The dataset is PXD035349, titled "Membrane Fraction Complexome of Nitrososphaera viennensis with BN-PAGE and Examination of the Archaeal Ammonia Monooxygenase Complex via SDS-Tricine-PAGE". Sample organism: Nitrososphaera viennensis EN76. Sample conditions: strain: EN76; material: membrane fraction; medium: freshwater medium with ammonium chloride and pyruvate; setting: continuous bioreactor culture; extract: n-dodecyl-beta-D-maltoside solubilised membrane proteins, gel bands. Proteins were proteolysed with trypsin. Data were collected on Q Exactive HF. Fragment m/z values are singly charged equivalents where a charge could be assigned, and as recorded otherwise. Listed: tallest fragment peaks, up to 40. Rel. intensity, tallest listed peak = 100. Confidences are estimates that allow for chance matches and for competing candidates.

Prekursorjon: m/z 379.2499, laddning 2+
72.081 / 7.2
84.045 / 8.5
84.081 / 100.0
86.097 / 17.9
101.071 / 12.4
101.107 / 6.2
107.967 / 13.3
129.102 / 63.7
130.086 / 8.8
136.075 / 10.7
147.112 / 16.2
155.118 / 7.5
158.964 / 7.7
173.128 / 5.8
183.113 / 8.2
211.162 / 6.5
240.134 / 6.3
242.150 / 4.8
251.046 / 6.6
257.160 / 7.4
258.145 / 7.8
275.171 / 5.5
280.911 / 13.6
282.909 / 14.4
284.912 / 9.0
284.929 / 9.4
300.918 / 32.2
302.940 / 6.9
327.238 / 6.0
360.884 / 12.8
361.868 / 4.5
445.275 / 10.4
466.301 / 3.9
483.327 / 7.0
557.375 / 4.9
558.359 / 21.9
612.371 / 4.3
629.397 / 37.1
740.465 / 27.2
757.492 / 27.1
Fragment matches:
84.081,imm. K-NH3
129.102,y1-H2O
629.397,y6
757.492,prec
558.359,y5
86.097,imm. L/I
147.112,y1
101.071,imm. Q
445.275,y4
130.086,y1-NH3
84.045,imm. Q-NH3
183.113,b2-NH3
258.145,y2-NH3
257.160,y2-H2O
483.327,b5
101.107,a1
275.171,y2
242.150,internal ALG
612.371,y6-NH3
466.301,b5-NH3
Putative peptide: KALGLQK (confidence 99%)
Monoisotopic mass: 756.4858 Da
Share of listed intensity explained: 64%
Cleavages seen: 5 of 6
From protein: Small ribosomal subunit protein uS15 (rps15p, A0A060HM48)
Protein positions: 94-100
Species: Nitrososphaera viennensis
Observed mass: 756.485 Da
Order taken from the database: G4-L5